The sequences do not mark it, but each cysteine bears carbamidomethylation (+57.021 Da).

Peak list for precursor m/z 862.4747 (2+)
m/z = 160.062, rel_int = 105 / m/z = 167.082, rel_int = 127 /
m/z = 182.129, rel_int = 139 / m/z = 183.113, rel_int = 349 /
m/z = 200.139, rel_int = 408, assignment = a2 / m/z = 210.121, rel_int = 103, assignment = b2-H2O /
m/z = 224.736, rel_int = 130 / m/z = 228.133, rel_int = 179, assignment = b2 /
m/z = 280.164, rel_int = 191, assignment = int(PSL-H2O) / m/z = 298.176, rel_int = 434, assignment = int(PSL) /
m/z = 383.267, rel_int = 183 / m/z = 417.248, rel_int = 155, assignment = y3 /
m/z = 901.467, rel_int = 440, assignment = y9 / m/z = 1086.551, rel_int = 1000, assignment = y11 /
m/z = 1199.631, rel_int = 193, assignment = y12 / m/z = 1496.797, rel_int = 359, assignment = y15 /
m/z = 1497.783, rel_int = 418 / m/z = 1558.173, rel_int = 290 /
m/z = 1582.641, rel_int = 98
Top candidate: QVPSLIGQGGAALDELR (highly likely)
Modifications: none | Calculated monoisotopic mass: 1722.9264 Da | Bonds covered: 5 of 16 | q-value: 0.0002 | Measured neutral mass: 1722.935 Da | Stretches of unproven order: Q1-V2, P3-L5, G7-Q8, G9-D14, E15-R17

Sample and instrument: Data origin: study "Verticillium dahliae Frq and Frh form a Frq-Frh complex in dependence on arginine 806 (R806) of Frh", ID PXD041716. Sample organism: Verticillium dahliae JR2. The sample: strain: JR2; material: mycelium; medium: simulated xylem medium; time: 2 days; extract: GFP pull-down eluate. The proteins underwent trypsin digestion. Mass spectrometer: Q Exactive HF. Processing: isotope clusters collapsed and converted to charge 1; other peaks left as measured.